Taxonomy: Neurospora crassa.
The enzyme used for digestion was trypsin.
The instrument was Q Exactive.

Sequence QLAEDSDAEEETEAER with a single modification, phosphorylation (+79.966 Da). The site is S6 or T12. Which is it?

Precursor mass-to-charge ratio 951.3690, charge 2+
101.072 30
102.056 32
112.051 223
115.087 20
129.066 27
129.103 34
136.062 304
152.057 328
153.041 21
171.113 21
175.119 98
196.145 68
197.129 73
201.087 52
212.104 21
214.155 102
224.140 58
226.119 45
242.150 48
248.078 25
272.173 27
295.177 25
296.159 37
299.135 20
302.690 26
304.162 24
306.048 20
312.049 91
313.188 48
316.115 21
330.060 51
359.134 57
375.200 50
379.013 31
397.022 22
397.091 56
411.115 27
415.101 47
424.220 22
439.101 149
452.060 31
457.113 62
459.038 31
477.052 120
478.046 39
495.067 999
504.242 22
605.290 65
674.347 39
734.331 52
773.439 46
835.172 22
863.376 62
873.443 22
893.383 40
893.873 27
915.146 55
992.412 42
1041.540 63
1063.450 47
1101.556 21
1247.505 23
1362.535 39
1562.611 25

The ion evidence from y5 at 605.290, y6 at 734.331 and y7 at 863.376 matches a modified S6 and not a modification on T12. Site assignment: S6 (QLAEDS[Phospho]DAEEETEAER).

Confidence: 99%
Peak labels: a2 at 214.16 | y1 at 175.12 | y5 at 605.29 | y7 at 863.38 | b2-18 at 224.14 | y6 at 734.33 | y3 at 375.20 | b2 at 242.15 | b3 at 313.19 | y9 at 1063.45 | y8 at 992.41 | y12-98 at 1362.54 | b3-17 at 296.16 | E immonium at 102.06 | a1 at 101.07 | y14-98 at 1562.61 | b3-18 at 295.18 | y2 at 304.16 | y11-98 at 1247.51 | b4-18 at 424.22 | y4 at 504.24 | internal AED at 316.12